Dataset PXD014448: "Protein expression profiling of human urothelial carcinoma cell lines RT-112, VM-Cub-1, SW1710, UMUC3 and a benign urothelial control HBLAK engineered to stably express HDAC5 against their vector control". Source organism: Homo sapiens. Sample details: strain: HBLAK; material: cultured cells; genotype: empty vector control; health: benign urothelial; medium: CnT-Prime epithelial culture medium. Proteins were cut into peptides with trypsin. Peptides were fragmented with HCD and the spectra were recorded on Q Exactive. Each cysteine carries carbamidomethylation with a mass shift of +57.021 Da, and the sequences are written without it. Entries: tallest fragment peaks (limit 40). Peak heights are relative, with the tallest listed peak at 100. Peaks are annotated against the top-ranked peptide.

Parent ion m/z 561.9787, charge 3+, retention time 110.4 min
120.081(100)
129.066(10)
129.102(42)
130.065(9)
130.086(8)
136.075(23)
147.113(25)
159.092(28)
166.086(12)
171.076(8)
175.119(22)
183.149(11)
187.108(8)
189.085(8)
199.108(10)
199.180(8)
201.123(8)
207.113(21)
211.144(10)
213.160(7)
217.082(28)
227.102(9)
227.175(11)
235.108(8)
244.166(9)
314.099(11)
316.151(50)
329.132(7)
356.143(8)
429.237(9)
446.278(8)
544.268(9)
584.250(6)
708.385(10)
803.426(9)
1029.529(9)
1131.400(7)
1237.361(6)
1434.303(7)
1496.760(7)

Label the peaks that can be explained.
b3 316.151; y1-H2O 129.102; immonium W 159.092; b2 217.082; y1 147.113; y6 803.426; y8 1029.529; b4 429.237; a2 189.085; y1-NH3 130.086; y3 446.278; PEE internal 356.143

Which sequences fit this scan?
TDVLILPEEVEWIK
Confidence in the match: 99%

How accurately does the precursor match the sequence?
The error is +0.7 ppm relative to the theoretical m/z of 561.9783.

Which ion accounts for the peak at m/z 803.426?
m/z 803.426 = y6; the last 6 residues (EVEWIK), charge 1+.

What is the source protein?
Endoplasmic reticulum aminopeptidase 1 (ERAP1, Q9NZ08), residues 586 to 599.

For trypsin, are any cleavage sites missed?
No.